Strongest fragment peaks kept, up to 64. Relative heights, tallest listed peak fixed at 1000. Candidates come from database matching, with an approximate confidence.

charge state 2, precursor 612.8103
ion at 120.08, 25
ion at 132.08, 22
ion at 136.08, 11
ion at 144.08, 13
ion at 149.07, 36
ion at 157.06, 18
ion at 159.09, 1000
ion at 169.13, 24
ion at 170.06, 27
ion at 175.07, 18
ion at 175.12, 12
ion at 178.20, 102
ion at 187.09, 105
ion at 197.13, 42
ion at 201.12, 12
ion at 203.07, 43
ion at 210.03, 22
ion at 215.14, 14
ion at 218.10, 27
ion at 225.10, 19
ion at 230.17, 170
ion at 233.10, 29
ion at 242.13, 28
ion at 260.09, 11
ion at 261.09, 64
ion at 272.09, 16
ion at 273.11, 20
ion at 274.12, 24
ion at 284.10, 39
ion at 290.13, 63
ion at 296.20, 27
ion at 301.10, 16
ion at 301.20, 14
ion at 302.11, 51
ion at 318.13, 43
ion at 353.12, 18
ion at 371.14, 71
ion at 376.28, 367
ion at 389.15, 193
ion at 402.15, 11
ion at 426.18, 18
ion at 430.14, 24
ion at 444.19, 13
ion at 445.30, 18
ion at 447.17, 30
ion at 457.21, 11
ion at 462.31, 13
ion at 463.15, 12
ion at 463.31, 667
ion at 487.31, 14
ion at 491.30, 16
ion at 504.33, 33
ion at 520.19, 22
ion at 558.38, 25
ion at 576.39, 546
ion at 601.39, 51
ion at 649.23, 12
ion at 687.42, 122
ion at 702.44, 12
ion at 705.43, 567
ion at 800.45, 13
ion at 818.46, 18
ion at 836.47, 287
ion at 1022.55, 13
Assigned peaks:
mz,ion
376.28,y1
463.31,y2
576.39,y3
705.43,y4
836.47,y5
1022.55,y6
203.07,b2
389.15,b3
520.19,b4
649.23,b5
445.30,y2-18
558.38,y3-18
687.42,y4-18
818.46,y5-18
371.14,b3-18
175.07,a2
201.12,LS internal
233.10,ME-28 internal
261.09,ME internal
274.12,DW-28 internal
290.13,WM-28 internal
302.11,DW internal
318.13,WM internal
447.17,WME internal
159.09,imm(W)
230.17,cleaved tag
Matches:
1. SDWMELSK[TMT6plex] (confidence 99%)
Formula: C51[13C]4H86N11[15N]O17S
Theoretical neutral mass: 1223.6059 Da
Mass error: +0.1 ppm
Matched intensity: 82%
Bonds covered: 6 of 7
Protein match: Dihydropyrimidine dehydrogenase [NADP(+)] (Dpyd, Q8CHR6)
Protein positions: 648-655
Species: Mus musculus
Neutral mass: 1223.606 Da
Order not shown by the fragments: S1-D2

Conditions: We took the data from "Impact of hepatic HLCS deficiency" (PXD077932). Sample: Mus musculus. Protease for the digest: trypsin. The peptide ions were fragmented by HCD; the mass spectrometer was Orbitrap Fusion Lumos.